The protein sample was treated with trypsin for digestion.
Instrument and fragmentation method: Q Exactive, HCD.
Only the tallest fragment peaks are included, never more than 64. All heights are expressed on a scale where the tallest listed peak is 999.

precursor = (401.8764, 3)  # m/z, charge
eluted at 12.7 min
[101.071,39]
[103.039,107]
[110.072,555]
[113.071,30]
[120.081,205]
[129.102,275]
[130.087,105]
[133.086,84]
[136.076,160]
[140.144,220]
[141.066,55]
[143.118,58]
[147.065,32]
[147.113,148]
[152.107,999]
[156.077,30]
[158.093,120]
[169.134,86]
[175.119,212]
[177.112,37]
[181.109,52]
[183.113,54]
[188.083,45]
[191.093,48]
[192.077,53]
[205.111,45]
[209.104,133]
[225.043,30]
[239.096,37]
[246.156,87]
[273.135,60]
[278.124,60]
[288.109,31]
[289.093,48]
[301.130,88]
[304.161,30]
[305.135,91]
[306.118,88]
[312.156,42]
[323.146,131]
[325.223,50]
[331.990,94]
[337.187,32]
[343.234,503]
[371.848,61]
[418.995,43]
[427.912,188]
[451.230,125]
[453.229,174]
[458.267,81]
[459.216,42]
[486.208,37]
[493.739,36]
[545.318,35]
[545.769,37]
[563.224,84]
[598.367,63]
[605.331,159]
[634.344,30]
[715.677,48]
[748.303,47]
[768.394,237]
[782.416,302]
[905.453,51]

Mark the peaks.
147.113 [y1 +K], 343.234 [y2 +K(cr)], 605.331 [y4 +FD], 768.394 [y5 +Y], 905.453 [y6 +H], 453.229 [y6(2+)], 545.769 [y8(2+) +NA], 129.102 [y1-18], 130.087 [y1-17], 325.223 [y2-18], 323.146 [int NAH], 486.208 [int NAHY], 563.224 [int HYFD], 110.072 [immonium H], 120.081 [immonium F], 136.076 [immonium Y]

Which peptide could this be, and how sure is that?
INAHYFDK(cr)K
Probability: 99%
Not ruled out: none in contention

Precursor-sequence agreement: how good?
Error in ppm: -0.9 (calculated m/z 401.8767).